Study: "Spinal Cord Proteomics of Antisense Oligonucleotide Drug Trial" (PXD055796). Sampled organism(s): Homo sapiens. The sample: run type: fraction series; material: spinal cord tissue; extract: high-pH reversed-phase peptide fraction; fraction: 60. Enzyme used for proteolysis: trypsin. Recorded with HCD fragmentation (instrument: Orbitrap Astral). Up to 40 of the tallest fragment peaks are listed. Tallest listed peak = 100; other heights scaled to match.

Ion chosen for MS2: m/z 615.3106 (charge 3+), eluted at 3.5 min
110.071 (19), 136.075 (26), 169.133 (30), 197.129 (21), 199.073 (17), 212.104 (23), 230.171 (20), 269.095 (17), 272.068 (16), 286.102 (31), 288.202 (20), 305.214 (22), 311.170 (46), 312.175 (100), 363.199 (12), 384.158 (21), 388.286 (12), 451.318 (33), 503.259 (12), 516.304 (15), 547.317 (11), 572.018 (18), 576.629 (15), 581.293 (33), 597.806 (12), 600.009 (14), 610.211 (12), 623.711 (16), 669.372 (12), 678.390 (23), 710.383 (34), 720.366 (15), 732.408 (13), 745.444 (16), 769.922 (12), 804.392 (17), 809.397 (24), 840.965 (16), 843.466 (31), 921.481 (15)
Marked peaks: 363.20 is y3+; 547.32 is y5+; 710.38 is y6+; 921.48 is y8+; 581.29 is b2+; 809.40 is b4+; 136.08 is imm. Y; 305.21 is whole tag
Best hit: [TMTpro]-M[Oxidation]EVENPNYALTSR
Conf.: almost certain
PTMs: a TMTpro tag on the N-terminus and oxidation on M1; Chemical formula: C72[13C]7H127N19[15N]2O27S; Calculated mass: 1842.9107 Da; Precursor mass error: -0.4 ppm; Cleavages seen: 6 of 12; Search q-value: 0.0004; Order not fixed by the main ion series: M1-E2, V3-E4, P6-N7, A9-L10, T11-R13